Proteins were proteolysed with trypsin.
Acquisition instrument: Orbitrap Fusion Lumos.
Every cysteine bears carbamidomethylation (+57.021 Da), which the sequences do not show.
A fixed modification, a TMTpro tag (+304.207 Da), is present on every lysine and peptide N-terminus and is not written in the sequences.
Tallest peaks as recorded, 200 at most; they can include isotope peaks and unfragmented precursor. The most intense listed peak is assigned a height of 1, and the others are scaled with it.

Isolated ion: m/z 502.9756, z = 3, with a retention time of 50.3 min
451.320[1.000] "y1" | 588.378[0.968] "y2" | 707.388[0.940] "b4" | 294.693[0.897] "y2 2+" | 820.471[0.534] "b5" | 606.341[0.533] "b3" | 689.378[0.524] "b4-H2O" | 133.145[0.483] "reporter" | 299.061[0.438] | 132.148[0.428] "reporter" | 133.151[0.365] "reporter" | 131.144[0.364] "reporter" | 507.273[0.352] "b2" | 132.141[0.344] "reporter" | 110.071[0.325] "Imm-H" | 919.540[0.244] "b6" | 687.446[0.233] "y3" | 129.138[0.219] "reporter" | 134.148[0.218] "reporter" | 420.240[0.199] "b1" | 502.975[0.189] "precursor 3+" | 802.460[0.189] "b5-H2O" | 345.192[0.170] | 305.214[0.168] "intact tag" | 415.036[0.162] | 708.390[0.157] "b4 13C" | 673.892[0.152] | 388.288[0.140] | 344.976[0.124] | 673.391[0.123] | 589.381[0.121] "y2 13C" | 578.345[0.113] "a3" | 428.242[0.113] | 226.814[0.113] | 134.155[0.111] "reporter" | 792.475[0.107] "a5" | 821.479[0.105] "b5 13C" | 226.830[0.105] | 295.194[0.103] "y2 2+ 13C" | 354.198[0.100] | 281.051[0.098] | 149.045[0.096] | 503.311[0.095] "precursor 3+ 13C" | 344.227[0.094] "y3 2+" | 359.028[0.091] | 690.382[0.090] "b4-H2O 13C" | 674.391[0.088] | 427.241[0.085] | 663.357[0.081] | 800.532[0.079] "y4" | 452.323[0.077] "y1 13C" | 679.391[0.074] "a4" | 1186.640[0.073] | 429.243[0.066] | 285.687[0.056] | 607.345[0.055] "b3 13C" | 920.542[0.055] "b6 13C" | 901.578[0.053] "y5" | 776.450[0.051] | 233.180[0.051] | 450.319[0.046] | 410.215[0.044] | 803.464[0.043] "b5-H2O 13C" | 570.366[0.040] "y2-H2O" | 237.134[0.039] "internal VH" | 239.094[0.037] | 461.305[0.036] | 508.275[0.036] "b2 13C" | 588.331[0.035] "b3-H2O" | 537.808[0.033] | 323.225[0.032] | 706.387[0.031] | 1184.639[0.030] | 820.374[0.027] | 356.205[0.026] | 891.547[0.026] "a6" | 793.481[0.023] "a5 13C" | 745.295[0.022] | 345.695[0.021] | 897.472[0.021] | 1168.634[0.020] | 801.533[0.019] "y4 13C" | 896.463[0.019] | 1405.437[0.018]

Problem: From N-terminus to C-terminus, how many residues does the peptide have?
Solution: Length: 8 residues.

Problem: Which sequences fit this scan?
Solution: DSVTLVHK
Posterior probability: 0.99
Close rivals: nothing close